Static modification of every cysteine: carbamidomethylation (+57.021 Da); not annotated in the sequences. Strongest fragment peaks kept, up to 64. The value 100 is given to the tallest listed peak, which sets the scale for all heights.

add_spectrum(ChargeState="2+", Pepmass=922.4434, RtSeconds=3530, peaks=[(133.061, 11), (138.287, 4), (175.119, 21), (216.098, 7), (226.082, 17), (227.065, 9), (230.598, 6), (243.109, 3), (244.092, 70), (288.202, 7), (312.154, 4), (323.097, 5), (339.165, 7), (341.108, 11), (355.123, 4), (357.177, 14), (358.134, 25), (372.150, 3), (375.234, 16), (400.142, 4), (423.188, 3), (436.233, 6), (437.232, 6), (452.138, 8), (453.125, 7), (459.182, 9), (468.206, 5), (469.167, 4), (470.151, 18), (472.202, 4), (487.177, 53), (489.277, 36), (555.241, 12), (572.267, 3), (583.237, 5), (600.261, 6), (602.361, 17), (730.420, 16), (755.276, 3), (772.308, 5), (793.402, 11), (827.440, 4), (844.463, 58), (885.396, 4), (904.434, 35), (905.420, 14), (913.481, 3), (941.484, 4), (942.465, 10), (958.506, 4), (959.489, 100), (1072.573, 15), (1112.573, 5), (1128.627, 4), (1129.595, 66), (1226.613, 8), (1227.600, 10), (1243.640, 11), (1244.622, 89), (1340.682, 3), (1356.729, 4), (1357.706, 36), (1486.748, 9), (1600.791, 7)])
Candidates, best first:
1) DQNEIDGLN(deam)NQINSLR [99%]
PTMs: deamidation on N9
Chemical formula: C74H122N24O31
Precursor error: +0.8 ppm
Bonds covered: 14 of 15
Order taken from the database: D1-Q2
Fragment annotation: [(959.489, "y8"), (1244.622, "y11"), (244.092, "b2"), (1129.595, "y10"), (844.463, "y7"), (487.177, "b4"), (1357.706, "y12"), (489.277, "y4"), (358.134, "b3"), (175.119, "y1"), (470.151, "b4-NH3"), (226.082, "b2-H2O"), (602.361, "y5"), (730.420, "y6"), (375.234, "y3"), (1072.573, "y9"), (357.177, "NEI internal"), (341.108, "b3-NH3"), (1227.600, "y11-NH3"), (942.465, "y8-NH3"), (459.182, "a4"), (227.065, "b2-NH3"), (1486.748, "y13"), (1226.613, "y11-H2O"), (216.098, "a2"), (288.202, "y2"), (339.165, "NEI-H2O internal"), (1600.791, "y14"), (600.261, "b5"), (1112.573, "y10-NH3"), (583.237, "b5-NH3"), (772.308, "b7"), (469.167, "b4-H2O"), (827.440, "y7-NH3"), (472.202, "NEID internal"), (941.484, "y8-H2O"), (885.396, "b8"), (1340.682, "y12-NH3"), (243.109, "QN internal"), (572.267, "a5"), (372.150, "QNE internal")]

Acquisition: Derived from Segatella baroniae B14. Sample conditions: strain: B14; material: cells; medium: M2-B. The digest was prepared with trypsin. The mass spectrometer used was Q Exactive HF, with HCD as the fragmentation method.